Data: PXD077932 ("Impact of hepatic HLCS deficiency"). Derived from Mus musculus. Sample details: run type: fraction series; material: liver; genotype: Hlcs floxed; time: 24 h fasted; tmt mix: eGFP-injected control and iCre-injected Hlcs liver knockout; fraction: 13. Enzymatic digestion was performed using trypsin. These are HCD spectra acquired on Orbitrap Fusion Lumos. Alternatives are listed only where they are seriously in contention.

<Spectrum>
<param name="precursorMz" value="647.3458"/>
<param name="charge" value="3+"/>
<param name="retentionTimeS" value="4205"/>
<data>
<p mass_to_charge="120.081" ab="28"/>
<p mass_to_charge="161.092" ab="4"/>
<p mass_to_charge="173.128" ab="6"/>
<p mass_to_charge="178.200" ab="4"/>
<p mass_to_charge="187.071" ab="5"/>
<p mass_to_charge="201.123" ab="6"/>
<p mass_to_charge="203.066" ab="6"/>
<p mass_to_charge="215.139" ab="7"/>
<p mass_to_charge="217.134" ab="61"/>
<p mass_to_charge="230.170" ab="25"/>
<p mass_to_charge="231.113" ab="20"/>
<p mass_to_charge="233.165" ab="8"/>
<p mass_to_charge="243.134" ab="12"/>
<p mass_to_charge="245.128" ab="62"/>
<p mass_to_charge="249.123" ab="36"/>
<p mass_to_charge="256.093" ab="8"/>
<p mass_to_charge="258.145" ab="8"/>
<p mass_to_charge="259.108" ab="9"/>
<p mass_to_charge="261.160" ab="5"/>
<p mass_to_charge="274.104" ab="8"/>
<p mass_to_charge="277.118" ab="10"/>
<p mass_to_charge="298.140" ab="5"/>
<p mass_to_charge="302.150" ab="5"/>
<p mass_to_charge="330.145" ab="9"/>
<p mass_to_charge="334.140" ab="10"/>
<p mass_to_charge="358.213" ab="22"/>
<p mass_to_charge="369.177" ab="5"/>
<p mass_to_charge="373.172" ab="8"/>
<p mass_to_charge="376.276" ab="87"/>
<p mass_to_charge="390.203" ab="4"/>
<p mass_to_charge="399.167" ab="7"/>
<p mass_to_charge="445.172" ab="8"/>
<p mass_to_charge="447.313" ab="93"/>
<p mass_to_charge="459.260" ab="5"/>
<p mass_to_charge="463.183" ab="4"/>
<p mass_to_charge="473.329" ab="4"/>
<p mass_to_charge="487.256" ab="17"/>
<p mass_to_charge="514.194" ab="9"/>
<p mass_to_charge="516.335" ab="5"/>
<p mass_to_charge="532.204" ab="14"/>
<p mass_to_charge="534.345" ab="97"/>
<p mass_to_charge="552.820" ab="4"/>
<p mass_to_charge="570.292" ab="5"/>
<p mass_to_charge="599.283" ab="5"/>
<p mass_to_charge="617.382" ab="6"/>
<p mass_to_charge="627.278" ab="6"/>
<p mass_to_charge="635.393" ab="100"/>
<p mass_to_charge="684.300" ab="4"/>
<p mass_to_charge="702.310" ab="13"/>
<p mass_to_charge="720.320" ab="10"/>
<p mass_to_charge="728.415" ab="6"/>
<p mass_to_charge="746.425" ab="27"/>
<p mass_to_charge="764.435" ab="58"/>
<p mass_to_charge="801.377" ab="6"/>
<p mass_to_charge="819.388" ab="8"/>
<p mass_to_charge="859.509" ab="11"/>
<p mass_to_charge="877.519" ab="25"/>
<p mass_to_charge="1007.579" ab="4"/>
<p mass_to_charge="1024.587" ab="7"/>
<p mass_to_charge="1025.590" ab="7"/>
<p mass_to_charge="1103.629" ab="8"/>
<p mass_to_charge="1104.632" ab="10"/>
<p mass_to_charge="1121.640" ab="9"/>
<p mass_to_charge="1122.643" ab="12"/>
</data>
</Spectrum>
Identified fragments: 376.276 y1, 447.313 y2, 534.345 y3, 635.393 y4, 764.435 y5, 877.519 y6, 1024.587 y7, 1121.640 y8, 277.118 b2, 463.183 b4, 720.320 b7, 819.388 b8, 516.335 y3-H2O, 617.382 y4-H2O, 746.425 y5-H2O, 859.509 y6-H2O, 1103.629 y8-H2O, 259.108 b2-H2O, 330.145 b3-H2O, 445.172 b4-H2O, 532.204 b5-H2O, 702.310 b7-H2O, 801.377 b8-H2O, 249.123 a2, 173.128 internal SL-CO, 187.071 internal AD, 201.123 internal SL, 203.066 internal DS, 215.139 internal LE-CO, 217.134 internal PF-CO, 233.165 internal FL-CO, 243.134 internal LE, 245.128 internal PF, 256.093 internal ADS-H2O, 258.145 internal SLG, 261.160 internal FL, 274.104 internal ADS, 334.140 internal FAD, 358.213 internal PFL, 373.172 internal DSLG, 390.203 internal FLE, 487.256 internal PFLE, 120.081 F immonium, 230.170 tag ion, 1025.590 y7+i, 1104.632 y8-H2O+i, 1122.643 y8+i
Leading candidate: EFADSLGVPFLETSAK(tmt)
Estimated probability: 0.99
Molecular formula: C86[13C]4H139N18[15N]O28
Error: +0.7 ppm
Share of listed intensity explained: 91%
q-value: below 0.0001
From protein: Ras-related protein Rab-1B (Rab1b, Q9D1G1)
Position in protein: 138-153
Organism: Mus musculus